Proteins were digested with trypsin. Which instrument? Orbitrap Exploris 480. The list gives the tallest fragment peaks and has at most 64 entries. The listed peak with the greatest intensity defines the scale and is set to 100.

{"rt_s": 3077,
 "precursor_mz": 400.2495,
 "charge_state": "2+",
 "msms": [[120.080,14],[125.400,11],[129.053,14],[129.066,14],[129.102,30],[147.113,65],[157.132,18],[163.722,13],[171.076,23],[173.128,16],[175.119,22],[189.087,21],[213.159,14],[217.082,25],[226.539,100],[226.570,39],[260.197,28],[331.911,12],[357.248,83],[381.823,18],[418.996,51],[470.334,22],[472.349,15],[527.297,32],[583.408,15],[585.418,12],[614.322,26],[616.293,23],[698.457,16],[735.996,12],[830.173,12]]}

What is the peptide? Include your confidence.
1. TDLLPLK | firm, 99%

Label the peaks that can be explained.
ion	m/z
y1-H2O	129.102
y1	147.113
a2	189.087
b2	217.082
y2	260.197
y3	357.248
y4	470.334
y5	583.408

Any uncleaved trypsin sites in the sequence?
Zero missed sites.

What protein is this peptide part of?
Phospholipid/glycerol acyltransferase domain-containing protein (DAEQUDRAFT_670412, A0A165Q430, Daedalea quercina), residues 236 to 242; number of other genes with the same peptide: 1.

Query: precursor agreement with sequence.
Calculated m/z 400.2498 implies an error of -0.8 ppm.

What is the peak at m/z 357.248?
The ion y3 accounts for m/z 357.248: the last 3 residues (PLK), charge 1+.